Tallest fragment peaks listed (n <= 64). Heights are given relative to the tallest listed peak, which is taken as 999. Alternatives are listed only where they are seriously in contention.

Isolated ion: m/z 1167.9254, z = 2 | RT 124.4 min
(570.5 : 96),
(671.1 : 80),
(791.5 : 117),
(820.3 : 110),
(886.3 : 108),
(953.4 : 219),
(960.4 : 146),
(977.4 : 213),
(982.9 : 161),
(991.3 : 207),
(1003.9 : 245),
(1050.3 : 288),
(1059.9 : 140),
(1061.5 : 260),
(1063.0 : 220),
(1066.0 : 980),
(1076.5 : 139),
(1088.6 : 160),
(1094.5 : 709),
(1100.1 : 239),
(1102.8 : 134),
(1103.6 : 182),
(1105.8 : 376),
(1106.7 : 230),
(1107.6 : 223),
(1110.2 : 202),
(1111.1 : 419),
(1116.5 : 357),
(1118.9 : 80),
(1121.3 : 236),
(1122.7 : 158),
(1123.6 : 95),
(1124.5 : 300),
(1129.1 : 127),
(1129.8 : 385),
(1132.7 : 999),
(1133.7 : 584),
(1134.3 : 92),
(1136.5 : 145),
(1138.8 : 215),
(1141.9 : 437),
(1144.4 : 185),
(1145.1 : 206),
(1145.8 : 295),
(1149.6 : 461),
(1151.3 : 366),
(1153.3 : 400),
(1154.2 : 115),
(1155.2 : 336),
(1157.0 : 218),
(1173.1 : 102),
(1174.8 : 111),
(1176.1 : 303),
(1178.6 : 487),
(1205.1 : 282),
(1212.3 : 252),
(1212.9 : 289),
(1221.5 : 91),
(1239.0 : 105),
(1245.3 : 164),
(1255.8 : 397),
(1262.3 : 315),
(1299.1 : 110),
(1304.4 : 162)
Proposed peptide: FEDEGAGFEESS(+79.97)ETGDYEEK
How sure: very weak
Not ruled out: FEDEGAGFEESSET(+79.97)GDYEEK (very weak); FEDEGAGFEES(+79.97)SETGDYEEK (very weak); FEDEGAGFEESSETGDY(+79.97)EEK (very weak)
These differ only in where the modification sits.
Annotation under the best match: y19++ at 1094.5; y8-NH3 at 953.4; p-H3PO4++ at 1118.9

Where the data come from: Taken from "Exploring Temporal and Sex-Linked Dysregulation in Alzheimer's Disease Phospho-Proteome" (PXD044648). Source species: Mus musculus. The sample: material: hippocampus; time: 9 months of age; extract: TiO2-enriched phosphopeptides. Digest: trypsin. Fragmentation: CID; instrument: LTQ Orbitrap Elite. The fragment scans are low resolution (about ±0.5 m/z).